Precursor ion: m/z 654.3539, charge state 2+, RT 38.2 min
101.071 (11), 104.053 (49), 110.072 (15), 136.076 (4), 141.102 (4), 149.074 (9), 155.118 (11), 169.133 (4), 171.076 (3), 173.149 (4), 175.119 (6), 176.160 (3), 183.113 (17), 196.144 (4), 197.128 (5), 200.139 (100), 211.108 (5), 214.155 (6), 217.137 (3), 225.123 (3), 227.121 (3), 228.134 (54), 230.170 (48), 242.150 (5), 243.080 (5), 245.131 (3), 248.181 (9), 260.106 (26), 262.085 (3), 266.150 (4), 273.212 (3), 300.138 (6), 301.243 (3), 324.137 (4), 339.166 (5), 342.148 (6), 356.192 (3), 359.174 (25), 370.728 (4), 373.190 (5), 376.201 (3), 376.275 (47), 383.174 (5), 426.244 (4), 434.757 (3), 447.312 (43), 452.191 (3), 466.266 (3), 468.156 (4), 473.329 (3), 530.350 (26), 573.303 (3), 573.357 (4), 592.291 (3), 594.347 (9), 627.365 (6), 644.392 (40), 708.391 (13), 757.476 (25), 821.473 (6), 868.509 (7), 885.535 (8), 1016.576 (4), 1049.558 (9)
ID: NLMQLNM[+15.9949]AK[+229.1629], 0.99
Intensity explained: 74%; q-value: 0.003; Species: Homo sapiens; Order not fixed by the main ion series: N1-L2
Peak labels:
mz,ion
376.275,y1 +K[+229.1629]
447.312,y2 +A
594.347,y3 +M[+15.9949]
708.391,y4 +N
821.473,y5 +L
228.134,b2 +NL
359.174,b3 +M
530.350,y3-CH4SO
644.392,y4-CH4SO
757.476,y5-CH4SO
885.535,y6-CH4SO
1016.576,y7-CH4SO
211.108,b2-NH3
342.148,b3-NH3
200.139,a2
214.155,int(QL-CO)
217.137,int(LM-CO)
242.150,int(QL)
245.131,int(LM)
260.106,int(MQ)
262.085,int(NM[+15.9949])
356.192,int(QLN)
373.190,int(LMQ)
101.071,imm. Q
104.053,imm. M
230.170,whole tag

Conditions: In terms of species, the sample is from Homo sapiens. The sample: run type: fraction series; material: corneal stroma tissue (surgical lenticule); clinical group: myopia; tmt channels: low myopia (3 pools) and high myopia (3 pools); fraction: fraction 11. Digestion protease: trypsin. Recorded with HCD fragmentation (instrument: Q Exactive).